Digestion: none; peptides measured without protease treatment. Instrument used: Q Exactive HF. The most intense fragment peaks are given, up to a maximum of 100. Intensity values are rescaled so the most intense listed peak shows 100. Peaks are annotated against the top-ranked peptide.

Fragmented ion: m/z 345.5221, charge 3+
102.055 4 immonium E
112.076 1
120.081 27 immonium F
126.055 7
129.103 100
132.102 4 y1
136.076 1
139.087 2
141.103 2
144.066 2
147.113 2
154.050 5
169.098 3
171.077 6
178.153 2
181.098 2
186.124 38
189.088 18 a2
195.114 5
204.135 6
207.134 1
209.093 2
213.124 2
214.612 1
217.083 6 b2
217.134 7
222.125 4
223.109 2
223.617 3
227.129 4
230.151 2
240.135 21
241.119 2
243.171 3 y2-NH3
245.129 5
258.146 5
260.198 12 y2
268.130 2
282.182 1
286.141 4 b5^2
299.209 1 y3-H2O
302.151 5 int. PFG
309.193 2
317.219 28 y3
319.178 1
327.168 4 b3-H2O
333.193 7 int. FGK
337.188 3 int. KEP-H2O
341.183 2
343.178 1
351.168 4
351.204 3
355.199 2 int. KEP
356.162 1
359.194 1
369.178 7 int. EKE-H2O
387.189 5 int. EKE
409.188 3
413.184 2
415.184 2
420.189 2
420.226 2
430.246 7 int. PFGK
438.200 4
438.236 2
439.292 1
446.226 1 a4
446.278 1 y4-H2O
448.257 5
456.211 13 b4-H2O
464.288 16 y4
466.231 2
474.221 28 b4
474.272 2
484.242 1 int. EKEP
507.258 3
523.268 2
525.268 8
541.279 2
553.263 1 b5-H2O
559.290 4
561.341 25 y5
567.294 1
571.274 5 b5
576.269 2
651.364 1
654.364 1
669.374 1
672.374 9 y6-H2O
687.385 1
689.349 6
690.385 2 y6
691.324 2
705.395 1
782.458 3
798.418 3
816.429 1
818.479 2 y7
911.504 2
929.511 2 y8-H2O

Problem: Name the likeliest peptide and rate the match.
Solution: SEKEPFGKL, very strong, 99%

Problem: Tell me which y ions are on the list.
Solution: y1, y2, y3, y4, y5, y6 and y7.

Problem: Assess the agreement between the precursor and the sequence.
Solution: Since the calculated m/z is 345.5221, the error works out to +0.1 ppm.

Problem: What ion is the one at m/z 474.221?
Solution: For m/z 474.221, the assignment is b4: the first 4 residues (SEKE), charge 1+.